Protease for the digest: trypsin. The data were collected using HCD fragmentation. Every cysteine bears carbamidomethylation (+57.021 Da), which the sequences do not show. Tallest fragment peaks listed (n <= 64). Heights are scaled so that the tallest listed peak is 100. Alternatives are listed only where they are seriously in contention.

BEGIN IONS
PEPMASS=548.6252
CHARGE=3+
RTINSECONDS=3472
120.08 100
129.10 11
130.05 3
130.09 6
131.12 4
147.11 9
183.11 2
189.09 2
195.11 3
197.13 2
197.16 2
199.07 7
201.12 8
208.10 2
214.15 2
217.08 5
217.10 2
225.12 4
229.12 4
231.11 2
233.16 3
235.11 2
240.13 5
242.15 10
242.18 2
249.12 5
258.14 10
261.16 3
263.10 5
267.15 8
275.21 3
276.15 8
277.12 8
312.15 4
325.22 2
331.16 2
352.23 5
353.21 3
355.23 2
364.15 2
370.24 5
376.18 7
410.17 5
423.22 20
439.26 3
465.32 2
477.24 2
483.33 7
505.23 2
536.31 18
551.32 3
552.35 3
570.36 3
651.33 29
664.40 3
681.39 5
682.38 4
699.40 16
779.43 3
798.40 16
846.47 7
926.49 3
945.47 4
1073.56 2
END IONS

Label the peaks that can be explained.
120.08 -> immonium F, 129.10 -> y1-H2O, 130.09 -> y1-NH3, 147.11 -> y1, 183.11 -> int(LS-H2O), 189.09 -> int(SE-CO), 199.07 -> int(SE-H2O), 201.12 -> int(LS), 214.15 -> int(LQ-CO), 217.08 -> int(SE), 229.12 -> int(DI), 233.16 -> b4-H2O^2, 235.11 -> int(FD-CO), 242.15 -> int(LQ), 242.18 -> b2, 249.12 -> int(EF-CO), 258.14 -> y2-H2O, 261.16 -> int(IF), 263.10 -> int(FD), 276.15 -> y2, 277.12 -> int(EF), 352.23 -> b3-H2O, 353.21 -> b3-NH3, 355.23 -> int(LQL), 364.15 -> int(SEF), 370.24 -> b3, 376.18 -> int(FDI), 410.17 -> int(FFD), 423.22 -> y3, 465.32 -> b4-H2O, 477.24 -> int(LSEF), 483.33 -> b4, 505.23 -> int(DIFE), 536.31 -> y4, 552.35 -> b5-H2O, 570.36 -> b5, 651.33 -> y5, 681.39 -> b6-H2O, 699.40 -> b6, 798.40 -> y6, 846.47 -> b7, 945.47 -> y7

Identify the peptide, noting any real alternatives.
KLQLSEFFDIFEK (prob. 0.99)

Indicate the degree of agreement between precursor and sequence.
m/z calculated: 548.6275. Resulting error: -4.2 ppm.